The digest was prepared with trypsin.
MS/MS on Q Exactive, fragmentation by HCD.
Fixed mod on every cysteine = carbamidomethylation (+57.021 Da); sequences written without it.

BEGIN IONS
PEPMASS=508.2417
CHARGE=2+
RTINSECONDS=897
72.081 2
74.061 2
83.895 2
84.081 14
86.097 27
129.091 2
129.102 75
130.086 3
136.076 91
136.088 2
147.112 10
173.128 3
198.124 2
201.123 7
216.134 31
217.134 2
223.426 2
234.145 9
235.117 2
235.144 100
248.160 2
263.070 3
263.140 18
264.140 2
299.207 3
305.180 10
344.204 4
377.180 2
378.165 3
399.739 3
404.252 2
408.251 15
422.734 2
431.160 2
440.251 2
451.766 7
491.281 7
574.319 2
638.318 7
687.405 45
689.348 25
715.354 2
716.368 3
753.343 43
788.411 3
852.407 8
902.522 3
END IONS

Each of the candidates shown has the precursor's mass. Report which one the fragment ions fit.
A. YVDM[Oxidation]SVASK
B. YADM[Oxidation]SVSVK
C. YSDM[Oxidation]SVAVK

YVDM[Oxidation]SVASK, option A. Matches (b and y ions) = 11 for A, 2 for B and 2 for C.

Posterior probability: 0.99
Assigned peaks:
235.144 → a2
136.076 → immonium Y
129.102 → y1-H2O
753.343 → y7
216.134 → y2-H2O
689.348 → y7-CH4SO
263.140 → b2
84.081 → immonium K-NH3
147.112 → y1
305.180 → y3
234.145 → y2
852.407 → y8
491.281 → y5
638.318 → y6
788.411 → y8-CH4SO
263.070 → internal DM[Oxidation]
130.086 → y1-NH3
378.165 → b3
72.081 → immonium V
574.319 → y6-CH4SO
404.252 → y4
377.180 → y7++